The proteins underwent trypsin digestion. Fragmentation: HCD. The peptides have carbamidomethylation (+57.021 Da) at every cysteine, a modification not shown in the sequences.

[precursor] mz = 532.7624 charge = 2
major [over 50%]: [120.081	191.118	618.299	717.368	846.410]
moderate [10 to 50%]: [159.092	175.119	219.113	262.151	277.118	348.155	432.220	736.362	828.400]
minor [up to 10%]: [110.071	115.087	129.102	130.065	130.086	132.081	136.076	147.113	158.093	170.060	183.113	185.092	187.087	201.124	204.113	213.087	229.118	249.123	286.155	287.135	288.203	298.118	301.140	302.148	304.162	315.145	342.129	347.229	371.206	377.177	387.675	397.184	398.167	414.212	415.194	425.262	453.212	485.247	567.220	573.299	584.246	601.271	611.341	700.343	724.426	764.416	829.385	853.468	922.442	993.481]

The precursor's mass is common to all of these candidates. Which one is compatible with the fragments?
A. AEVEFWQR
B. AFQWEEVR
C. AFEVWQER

C fits best.

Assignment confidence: confident
Peak assignments: 175.119 [y1]; 304.162 [y2]; 432.220 [y3]; 618.299 [y4]; 717.368 [y5]; 846.410 [y6]; 993.481 [y7]; 219.113 [b2]; 348.155 [b3]; 158.093 [y1-NH3]; 286.155 [y2-H2O]; 287.135 [y2-NH3]; 414.212 [y3-H2O]; 415.194 [y3-NH3]; 601.271 [y4-NH3]; 301.140 [y4-NH3++]; 700.343 [y5-NH3]; 828.400 [y6-H2O]; 829.385 [y6-NH3]; 191.118 [a2]; 201.124 [EV-CO internal]; 229.118 [EV internal]; 249.123 [FE-CO internal]; 277.118 [FE internal]; 315.145 [WQ internal]; 120.081 [immonium F]; 159.092 [immonium W]